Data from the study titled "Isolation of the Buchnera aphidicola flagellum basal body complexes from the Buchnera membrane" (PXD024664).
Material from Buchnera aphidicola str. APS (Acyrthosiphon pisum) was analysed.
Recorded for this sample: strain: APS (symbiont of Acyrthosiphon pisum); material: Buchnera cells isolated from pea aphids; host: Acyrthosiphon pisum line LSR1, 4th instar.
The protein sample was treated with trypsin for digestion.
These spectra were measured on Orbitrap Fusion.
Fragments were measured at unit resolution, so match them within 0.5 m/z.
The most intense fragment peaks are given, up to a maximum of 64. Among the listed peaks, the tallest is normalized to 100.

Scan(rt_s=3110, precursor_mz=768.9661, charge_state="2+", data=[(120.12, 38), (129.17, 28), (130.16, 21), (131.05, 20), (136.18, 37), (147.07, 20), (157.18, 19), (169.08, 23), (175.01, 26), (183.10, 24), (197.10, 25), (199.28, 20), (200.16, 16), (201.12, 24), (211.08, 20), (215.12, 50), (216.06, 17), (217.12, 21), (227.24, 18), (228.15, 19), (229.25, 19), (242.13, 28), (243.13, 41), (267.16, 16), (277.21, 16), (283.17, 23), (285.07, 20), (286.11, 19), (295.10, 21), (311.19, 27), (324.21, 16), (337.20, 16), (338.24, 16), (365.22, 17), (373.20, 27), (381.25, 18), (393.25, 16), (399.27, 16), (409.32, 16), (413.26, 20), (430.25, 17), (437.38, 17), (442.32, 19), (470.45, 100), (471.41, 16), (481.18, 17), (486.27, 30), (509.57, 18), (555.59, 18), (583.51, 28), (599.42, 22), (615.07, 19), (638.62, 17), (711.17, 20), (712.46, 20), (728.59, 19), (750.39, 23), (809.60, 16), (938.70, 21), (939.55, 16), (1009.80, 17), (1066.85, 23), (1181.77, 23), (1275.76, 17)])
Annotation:
y(1)-H2O	129.17
y(1)	147.07
a(2)	215.12
b(2)	243.13
b(3)-H2O	338.24
y(4)	470.45
y(5)	583.51
b(6)	599.42
y(7)	809.60
y(8)	938.70
y(8) iso1	939.55
y(9)	1009.80
y(10)	1066.85
y(11)	1181.77
Rank 1: EIIDGAEIIIPILK 99%
Elemental formula: C72H125N15O21; From protein: Valine--tRNA ligase (valS, P57447); Position in protein: 868-881; Measured neutral mass: 1535.918 Da; Order not fixed by the main ion series: E1-I2, P11-L13